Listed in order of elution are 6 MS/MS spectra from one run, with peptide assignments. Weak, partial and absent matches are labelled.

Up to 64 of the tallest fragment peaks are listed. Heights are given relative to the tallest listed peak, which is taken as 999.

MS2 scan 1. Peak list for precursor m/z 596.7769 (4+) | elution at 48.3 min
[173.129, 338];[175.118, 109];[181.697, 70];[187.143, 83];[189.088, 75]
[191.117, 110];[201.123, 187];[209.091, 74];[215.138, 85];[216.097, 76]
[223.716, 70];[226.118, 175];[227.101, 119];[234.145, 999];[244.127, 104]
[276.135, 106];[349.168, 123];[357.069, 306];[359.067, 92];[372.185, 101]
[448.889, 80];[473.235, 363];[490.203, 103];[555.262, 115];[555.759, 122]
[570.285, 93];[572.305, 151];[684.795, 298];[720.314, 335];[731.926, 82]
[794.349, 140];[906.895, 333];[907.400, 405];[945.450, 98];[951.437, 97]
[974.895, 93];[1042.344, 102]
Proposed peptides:
- VTDKQPEFAGSDTSSDQNKN(deam)SK - strong
Protein: Methyltransferase domain-containing protein (TRIADDRAFT_61335, B3SAP8) | Order taken from the database: V1-T2, D3-Q5, P6-F8, G10-D12, T13-K19, S21-K22
Peaks accounted for:
234.145,y2+
907.400,y17++ iso1
473.235,b8++
173.129,a2+
720.314,y14++
906.895,y17++
684.795,y13++
201.123,b2+
226.118,internal QP
572.305,b5+
349.168,y3+
555.759,y10++ iso1
227.101,internal PE
555.262,y10++
276.135,internal FAG
244.127,internal DK
372.185,internal DKQ
216.097,internal AGS
189.088,internal TS
209.091,internal PE-H2O

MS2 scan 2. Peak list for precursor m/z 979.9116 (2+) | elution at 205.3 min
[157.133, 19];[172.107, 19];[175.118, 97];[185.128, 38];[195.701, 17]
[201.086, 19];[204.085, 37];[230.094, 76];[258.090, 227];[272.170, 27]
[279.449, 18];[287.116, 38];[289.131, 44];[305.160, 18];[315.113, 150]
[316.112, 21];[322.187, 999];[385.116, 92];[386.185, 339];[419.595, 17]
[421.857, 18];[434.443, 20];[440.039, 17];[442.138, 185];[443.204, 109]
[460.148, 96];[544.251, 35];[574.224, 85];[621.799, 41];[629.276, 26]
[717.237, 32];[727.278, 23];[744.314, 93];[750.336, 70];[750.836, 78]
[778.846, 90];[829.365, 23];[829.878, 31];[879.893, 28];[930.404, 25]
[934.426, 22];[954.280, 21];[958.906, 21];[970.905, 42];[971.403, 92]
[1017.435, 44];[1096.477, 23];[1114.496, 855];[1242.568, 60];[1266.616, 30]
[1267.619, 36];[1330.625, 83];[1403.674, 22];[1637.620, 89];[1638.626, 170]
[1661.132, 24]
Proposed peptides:
- C(pyrocam)GTTGPC(cam)KPSSVFC(cam)DFR - moderate
Peaks accounted for:
322.187,y2+
1114.496,y9+
386.185,internal PC(cam)K
258.090,internal PC(cam)
442.138,b5-H2O+
1638.626,b15+ iso1
443.204,internal GPC(cam)K
175.118,y1+
460.148,b5+
744.314,y5+
385.116,b4-H2O+
971.403,prec-NH3++
778.846,y13++
1637.620,b15+
750.836,y12++ iso1
230.094,internal PC(cam)-CO
750.336,y12++
1242.568,y10+
289.131,internal C(cam)K
1017.435,y8+
970.905,prec-H2O++
621.799,y10++
717.237,b7+
879.893,y15++
930.404,y7+
1096.477,y9-H2O+
829.365,y14++
727.278,y5-NH3+
305.160,y2-NH3+

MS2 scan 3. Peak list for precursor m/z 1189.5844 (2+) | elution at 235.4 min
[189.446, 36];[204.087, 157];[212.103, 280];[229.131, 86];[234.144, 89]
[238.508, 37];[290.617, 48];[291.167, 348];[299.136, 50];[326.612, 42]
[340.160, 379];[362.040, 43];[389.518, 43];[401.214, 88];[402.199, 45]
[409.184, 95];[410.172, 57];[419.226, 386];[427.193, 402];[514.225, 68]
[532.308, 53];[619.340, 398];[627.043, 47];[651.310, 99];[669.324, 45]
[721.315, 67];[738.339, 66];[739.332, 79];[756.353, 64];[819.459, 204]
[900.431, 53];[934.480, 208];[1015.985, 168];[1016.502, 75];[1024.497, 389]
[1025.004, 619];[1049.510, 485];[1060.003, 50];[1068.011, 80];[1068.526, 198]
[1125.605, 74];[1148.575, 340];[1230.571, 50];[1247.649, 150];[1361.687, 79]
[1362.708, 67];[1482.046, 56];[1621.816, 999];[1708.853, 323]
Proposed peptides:
- EISPNQSPYNVVDDSISIQGSK picked at isotope +1 - very strong
Protein: Neutral alpha-glucosidase AB (TRIADDRAFT_37096, B3RJS4) | Order taken from the database: E1-I2, P4-Q6, P8-Y9, S15-I16, S21-K22
Peaks accounted for:
1621.816,y15+
1025.004,y19++ iso1
1049.510,y10+
427.193,internal SPNQ
619.340,y6+
1024.497,y19++
419.226,y4+
340.160,internal PNQ
291.167,y3+
1148.575,y11+
1708.853,y16+
212.103,internal PN
934.480,y9+
819.459,y8+
1015.985,y19-NH3++
1247.649,y12+
651.310,b6-H2O+
234.144,y2+
401.214,y4-H2O+
1068.011,y20++
1361.687,y13+
739.332,b7-NH3+
738.339,b7-H2O+
756.353,b7+
532.308,y5+
299.136,internal SPN
669.324,b6+
402.199,y4-NH3+

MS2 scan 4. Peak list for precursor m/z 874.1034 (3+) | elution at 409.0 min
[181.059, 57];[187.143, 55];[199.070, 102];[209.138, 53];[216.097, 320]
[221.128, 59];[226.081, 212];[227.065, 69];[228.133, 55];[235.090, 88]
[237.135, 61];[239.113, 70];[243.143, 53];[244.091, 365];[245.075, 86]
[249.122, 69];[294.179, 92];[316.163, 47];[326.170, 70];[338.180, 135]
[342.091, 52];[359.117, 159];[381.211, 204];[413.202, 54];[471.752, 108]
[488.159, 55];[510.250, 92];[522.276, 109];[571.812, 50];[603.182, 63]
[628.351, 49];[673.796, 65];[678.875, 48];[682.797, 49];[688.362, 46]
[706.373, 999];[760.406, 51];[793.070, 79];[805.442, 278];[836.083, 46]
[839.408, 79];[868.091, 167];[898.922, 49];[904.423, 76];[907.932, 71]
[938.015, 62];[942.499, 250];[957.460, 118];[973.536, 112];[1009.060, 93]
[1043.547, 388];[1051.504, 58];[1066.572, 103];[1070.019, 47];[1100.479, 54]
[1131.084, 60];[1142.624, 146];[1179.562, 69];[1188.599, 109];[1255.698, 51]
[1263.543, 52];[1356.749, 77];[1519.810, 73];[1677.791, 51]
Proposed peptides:
- NEDEDAANKLYTLVTHVPVESFK picked at isotope +1 - very strong
Protein: Large ribosomal subunit protein eL31 (TRIADDRAFT_63137, B3S6Y4) | Order taken from the database: N1-E2, N8-L10, P18-V19, F22-K23
Peaks accounted for:
706.373,y6+
1043.547,y9+
244.091,b2+
216.097,a2+
805.442,y7+
942.499,y8+
226.081,b2-H2O+
381.211,y3+
868.091,prec-NH3+++
359.117,b3+
1142.624,y10+
338.180,internal VTH
957.460,b17++
973.536,y17++
1188.599,y21++
522.276,y9++
471.752,y8++
1066.572,y19++
1009.060,y18++
510.250,y4+
294.179,y2+
245.075,internal ED
1356.749,y12+
1519.810,y13+
907.932,b16++
326.170,internal PVE
239.113,internal TH
227.065,b2-NH3+
673.796,b12-H2O++
603.182,b5+
938.015,y16++
237.135,internal HV
1131.084,y20++
488.159,b4+
1100.479,b10+
413.202,internal PVES
209.138,internal HV-CO
243.143,internal NK
1263.543,b11+
342.091,b3-NH3+
760.406,y13++
1255.698,y11+
1677.791,b15+
571.812,y10++
628.351,y11++
682.797,b12++
898.922,b16-H2O++
678.875,y12++
688.362,y6-H2O+

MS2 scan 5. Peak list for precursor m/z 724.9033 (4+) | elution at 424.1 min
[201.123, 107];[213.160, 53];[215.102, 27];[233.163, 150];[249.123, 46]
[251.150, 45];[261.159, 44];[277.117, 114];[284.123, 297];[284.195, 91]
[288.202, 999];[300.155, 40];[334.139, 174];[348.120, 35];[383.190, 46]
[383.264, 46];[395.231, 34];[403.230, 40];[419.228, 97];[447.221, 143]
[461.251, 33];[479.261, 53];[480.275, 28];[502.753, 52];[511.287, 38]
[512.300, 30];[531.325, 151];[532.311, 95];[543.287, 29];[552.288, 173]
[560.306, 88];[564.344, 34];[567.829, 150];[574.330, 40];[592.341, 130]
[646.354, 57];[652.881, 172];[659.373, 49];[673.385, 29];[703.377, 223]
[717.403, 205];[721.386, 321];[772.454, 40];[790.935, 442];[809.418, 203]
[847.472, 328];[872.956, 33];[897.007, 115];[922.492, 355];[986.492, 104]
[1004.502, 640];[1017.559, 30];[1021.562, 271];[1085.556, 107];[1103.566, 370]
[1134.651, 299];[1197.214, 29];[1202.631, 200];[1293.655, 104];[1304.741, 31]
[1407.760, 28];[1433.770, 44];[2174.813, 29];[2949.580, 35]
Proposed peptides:
- EVIHIEPADVVIFEGILVLYDKDLR picked at isotope +1 - very strong
Protein: Uridine kinase (TRIADDRAFT_20888, B3RNF1) | Order taken from the database: E1-H4, P7-D9, G15-I16, L24-R25
Peaks accounted for:
288.202,y2+
1004.502,b9+
790.935,y13++
1103.566,b10+
922.492,y7+
847.472,y14++
721.386,b6+
1134.651,y9+
284.123,internal PAD
1021.562,y8+
703.377,b6-H2O+
717.403,y12++
809.418,y6+
1202.631,b11+
334.139,internal FEG
552.288,b10++
652.881,y11++
531.325,y4+
233.163,internal IF-CO
567.829,y9++
447.221,internal IFEG
592.341,b5+
897.007,y15++
277.117,internal FE
1085.556,b10-H2O+
201.123,a2+
986.492,b9-H2O+
284.195,internal GIL
646.354,y5+
479.261,b4+
213.160,internal VI
502.753,b9++
383.264,internal GILV
383.190,internal PADV
249.123,internal FE-CO
251.150,internal IH
261.159,internal IF
300.155,internal EGI
574.330,b5-H2O+
403.230,y3+
511.287,y8++
461.251,b4-H2O+
1304.741,y11+
543.287,b10-H2O++
215.102,internal DV

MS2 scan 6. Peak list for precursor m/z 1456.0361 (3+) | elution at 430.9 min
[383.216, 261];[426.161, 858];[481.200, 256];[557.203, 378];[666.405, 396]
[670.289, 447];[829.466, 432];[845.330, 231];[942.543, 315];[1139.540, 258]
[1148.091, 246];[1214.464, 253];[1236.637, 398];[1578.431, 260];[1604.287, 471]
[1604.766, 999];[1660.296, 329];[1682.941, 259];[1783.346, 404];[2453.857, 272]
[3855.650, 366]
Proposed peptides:
- QAQDMILDLEPDDDLEDNPAQ(deam)SEVIEQAAEVLYGLIHAR picked at isotope +1 - very weak
- QAQDMILDLEPDDDLEDNPAQSEVIEQAAEVLYGLIHAR picked at isotope +2 - very weak
- QAQDMILDLEPDDDLEDN(deam)PAQSEVIEQAAEVLYGLIHAR picked at isotope +1 - very weak
Peaks accounted for for the first candidate:
1604.766,y29++
426.161,b4-NH3+
670.289,b6-NH3+
829.466,y7+
1783.346,y32++
666.405,y6+
557.203,b5-NH3+
1660.296,y30-H2O++
942.543,y8+
383.216,y3+
1682.941,y15+
1139.540,b10-H2O+
1148.091,y21++

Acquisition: Sample origin: Trichoplax sp. H2. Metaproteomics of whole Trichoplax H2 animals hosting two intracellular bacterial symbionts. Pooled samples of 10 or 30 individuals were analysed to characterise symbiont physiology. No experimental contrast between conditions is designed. The proteins were cleaved with trypsin. Data were collected with HCD fragmentation on Q Exactive.